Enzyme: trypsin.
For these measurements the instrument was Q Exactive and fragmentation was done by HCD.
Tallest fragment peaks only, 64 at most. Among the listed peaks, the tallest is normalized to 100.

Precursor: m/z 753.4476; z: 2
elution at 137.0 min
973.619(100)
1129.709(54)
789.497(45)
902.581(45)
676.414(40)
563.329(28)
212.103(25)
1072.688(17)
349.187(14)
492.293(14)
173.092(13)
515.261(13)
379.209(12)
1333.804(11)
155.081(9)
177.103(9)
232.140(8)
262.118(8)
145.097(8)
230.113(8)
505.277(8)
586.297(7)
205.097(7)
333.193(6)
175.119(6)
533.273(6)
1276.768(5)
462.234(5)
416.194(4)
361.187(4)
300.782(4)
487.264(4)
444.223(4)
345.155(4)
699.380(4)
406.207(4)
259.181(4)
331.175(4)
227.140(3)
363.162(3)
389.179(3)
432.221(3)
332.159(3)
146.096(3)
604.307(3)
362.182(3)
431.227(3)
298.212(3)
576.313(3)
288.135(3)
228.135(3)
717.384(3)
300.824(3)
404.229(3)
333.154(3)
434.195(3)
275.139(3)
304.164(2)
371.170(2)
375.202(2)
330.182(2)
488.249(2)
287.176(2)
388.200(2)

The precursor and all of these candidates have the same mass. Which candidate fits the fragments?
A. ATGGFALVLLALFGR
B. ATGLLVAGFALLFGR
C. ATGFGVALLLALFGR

Option: C; peptide: ATGFGVALLLALFGR. Count of matched b and y ions: 14 for A, 9 for B and 17 for C.

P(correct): 0.99
Fragment matches: y1 at 175.119, y2 at 232.140, y3 at 379.209, y4 at 492.293, y5 at 563.329, y6 at 676.414, y7 at 789.497, y8 at 902.581, y9 at 973.619, y10 at 1072.688, y11 at 1129.709, y12 at 1276.768, y13 at 1333.804, b2 at 173.092, b3 at 230.113, b6 at 533.273, b7 at 604.307, y3-NH3 at 362.182, b2-H2O at 155.081, b3-H2O at 212.103, b5-H2O at 416.194, b6-H2O at 515.261, b7-H2O at 586.297, b8-H2O at 699.380, a2 at 145.097, a6 at 505.277, a7 at 576.313, int(GF-CO) at 177.103, int(GF) at 205.097, int(GVA) at 228.135, int(GFG) at 262.118, int(ALL) at 298.212, int(FGV) at 304.164, int(GFGV) at 361.187, int(FGVA) at 375.202